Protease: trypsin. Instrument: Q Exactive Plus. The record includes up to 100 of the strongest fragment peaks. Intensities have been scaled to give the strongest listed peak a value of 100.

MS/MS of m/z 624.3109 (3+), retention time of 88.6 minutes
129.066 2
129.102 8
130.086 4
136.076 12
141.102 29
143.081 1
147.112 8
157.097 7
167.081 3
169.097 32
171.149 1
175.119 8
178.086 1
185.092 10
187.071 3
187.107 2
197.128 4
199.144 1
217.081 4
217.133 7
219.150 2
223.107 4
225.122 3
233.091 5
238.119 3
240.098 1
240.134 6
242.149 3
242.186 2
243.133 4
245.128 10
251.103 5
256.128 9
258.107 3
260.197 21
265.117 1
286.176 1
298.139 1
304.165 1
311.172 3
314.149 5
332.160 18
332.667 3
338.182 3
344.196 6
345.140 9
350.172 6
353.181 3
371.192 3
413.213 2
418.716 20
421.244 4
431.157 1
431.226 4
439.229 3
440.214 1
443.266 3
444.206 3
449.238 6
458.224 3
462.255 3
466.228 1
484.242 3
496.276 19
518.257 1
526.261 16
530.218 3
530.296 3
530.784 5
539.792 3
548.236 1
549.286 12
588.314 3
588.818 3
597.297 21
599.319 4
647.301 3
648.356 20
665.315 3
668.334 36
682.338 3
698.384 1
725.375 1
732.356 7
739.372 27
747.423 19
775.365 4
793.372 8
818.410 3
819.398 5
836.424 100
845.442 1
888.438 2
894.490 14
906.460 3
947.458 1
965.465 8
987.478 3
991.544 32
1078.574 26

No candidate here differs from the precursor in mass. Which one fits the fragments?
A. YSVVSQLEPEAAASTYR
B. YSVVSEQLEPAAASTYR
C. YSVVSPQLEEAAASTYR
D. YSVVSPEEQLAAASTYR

Chosen: B (YSVVSEQLEPAAASTYR). Counting the matched b and y ions gives 12 for A, 16 for B, 10 for C and 10 for D.

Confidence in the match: confident
Peak annotations: 836.424 (y(8)), 668.334 (y(6)), 739.372 (y(7)), 597.297 (y(5)), 418.716 (y(8)^2), 332.160 (b(3)-18), 526.261 (y(4)), 136.076 (Imm-Y), 345.140 (int. SEQ), 175.119 (y(1)), 793.372 (b(7)), 965.465 (y(9)), 350.172 (b(3)), 240.134 (int. PAA), 449.238 (b(4)), 251.103 (b(2)), 819.398 (y(8)-17), 233.091 (b(2)-18), 217.081 (int. SE), 243.133 (int. LE), 421.244 (a(4)), 223.107 (a(2)), 431.226 (b(4)-18), 775.365 (b(7)-18), 225.122 (int. LE-18), 439.229 (y(3)), 647.301 (b(6)-18), 818.410 (y(8)-18), 458.224 (int. SEQL), 444.206 (int. VSEQ), 906.460 (b(8)), 311.172 (int. PAAA), 371.192 (int. EQL), 242.149 (int. QL), 665.315 (b(6)), 338.182 (y(2)), 258.107 (int. EQ), 187.107 (int. SV), 888.438 (b(8)-18), 518.257 (b(5)-18), 171.149 (int. VV-28), 947.458 (y(9)-18), 199.144 (int. VV), 298.139 (int. EPA), 286.176 (int. SVV), 265.117 (int. TY), 143.081 (int. AA), 240.098 (int. EQ-18)
Apparently also in the isolation window: APSPFVVSSDIK, charge 2, m/z 623.84; its peaks: 147.112 (y(1)), 169.097 (b(2)), 256.128 (b(3)), 260.197 (y(2)), 353.181 (b(4)), 462.255 (y(4)), 549.286 (y(5)), 599.319 (b(6)), 648.356 (y(6)), 698.384 (b(7)), 747.423 (y(7)), 894.490 (y(8)), 987.478 (b(10)), 991.544 (y(9)), 1078.574 (y(10))